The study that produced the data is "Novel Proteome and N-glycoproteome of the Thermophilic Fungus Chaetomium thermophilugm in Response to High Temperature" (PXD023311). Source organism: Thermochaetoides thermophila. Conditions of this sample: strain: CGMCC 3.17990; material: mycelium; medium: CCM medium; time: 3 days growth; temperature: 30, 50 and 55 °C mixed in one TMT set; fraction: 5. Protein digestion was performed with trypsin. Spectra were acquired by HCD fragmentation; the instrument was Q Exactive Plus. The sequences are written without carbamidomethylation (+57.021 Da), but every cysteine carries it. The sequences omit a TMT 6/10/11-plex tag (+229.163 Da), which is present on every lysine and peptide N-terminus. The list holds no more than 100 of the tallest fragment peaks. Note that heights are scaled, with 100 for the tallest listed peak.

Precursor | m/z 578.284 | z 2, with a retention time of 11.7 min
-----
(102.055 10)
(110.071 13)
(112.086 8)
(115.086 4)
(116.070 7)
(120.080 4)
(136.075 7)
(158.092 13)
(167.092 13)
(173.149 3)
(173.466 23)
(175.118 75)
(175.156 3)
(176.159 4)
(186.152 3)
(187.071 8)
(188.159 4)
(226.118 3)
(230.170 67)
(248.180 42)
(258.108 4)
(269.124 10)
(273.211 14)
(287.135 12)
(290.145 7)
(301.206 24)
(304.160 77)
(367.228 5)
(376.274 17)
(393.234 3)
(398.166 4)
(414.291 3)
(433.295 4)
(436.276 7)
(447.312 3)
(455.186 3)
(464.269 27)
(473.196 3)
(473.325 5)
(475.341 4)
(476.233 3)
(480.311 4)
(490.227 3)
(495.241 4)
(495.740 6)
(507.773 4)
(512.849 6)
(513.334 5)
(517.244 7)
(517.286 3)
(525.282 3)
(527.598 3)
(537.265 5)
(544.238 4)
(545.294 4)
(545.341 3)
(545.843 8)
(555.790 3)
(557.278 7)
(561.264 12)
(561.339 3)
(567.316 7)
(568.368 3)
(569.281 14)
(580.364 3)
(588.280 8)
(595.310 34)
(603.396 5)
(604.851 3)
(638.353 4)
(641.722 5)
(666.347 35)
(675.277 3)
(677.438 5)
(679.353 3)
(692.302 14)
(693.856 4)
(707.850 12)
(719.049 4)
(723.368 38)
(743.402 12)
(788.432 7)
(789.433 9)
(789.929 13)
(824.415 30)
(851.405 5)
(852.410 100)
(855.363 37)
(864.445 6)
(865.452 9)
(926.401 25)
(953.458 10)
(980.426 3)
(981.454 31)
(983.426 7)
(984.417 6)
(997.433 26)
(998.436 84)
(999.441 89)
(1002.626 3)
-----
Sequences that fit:
1. AYMAGEQ[Deamidated]R, probability 99%
Monoisotopic mass: 1154.5593 Da; Intensity explained: 54%; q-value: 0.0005; Source protein: NmrA-like domain-containing protein (CTHT_0072310, G0SFV9)
Explained peaks:
* 102.055 = imm E
* 112.086 = imm R-NH3
* 136.075 = imm Y
* 158.092 = y1-NH3
* 175.118 = y1
* 187.071 = int. GE
* 230.170 = tag ion
* 258.108 = int. AGE
* 273.211 = a1
* 287.135 = y2-NH3
* 301.206 = b1
* 304.160 = y2
* 436.276 = a2
* 464.269 = b2
* 473.196 = y4-NH3
* 490.227 = y4
* 544.238 = y5-NH3
* 561.264 = y5
* 567.316 = a3
* 569.281 = precursor-H2O^2
* 595.310 = b3
* 638.353 = a4
* 666.347 = b4
* 675.277 = y6-NH3
* 692.302 = y6
* 723.368 = b5
* 824.415 = a6
* 852.410 = b6
* 855.363 = y7
* 953.458 = a7
* 981.454 = b7